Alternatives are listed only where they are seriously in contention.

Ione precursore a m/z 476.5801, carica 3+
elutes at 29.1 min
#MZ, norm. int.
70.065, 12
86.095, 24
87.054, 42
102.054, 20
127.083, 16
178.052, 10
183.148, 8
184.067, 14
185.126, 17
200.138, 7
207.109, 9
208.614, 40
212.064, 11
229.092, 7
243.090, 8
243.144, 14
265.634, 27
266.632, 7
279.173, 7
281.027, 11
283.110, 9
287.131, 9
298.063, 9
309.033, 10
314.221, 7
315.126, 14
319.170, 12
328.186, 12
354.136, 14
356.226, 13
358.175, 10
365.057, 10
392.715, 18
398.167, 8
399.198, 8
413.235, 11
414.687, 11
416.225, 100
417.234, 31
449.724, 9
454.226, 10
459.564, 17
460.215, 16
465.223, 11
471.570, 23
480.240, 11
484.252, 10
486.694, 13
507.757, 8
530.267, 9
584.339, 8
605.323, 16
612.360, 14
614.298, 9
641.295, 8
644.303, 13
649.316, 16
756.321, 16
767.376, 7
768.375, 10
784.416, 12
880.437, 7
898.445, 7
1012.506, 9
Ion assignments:
416.225	y4
87.054	Imm-N
208.614	y4²⁺
265.634	y5²⁺
86.095	Imm-L/I
102.054	Imm-E
392.715	b7²⁺
185.126	b2
756.321	y7-NH3
649.316	y12-NH3²⁺
315.126	int(AEN)
243.144	int(AK(+43.01))
356.226	b3
644.303	y6
328.186	b6²⁺
70.065	Imm-P
784.416	b7
319.170	y3
454.226	b4-NH3
287.131	int(K(+43.01)D)
1012.506	b9
449.724	b8²⁺
530.267	y5
584.339	b5
399.198	y4-NH3
229.092	int(NN)
767.376	b7-NH3
880.437	b8-H2O
898.445	b8
ID: IAK(+43.01)DLAENNPGSR [80%]
Measured neutral mass: 1426.718 Da

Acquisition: In terms of species, the sample is from Morus alba. Recorded for this sample: material: suspension culture cells; extract: total protein, phenol extraction, tryptic digest. Cleaved with trypsin. Spectra were recorded on 6550 iFunnel Q-TOF LC/MS using CID fragmentation.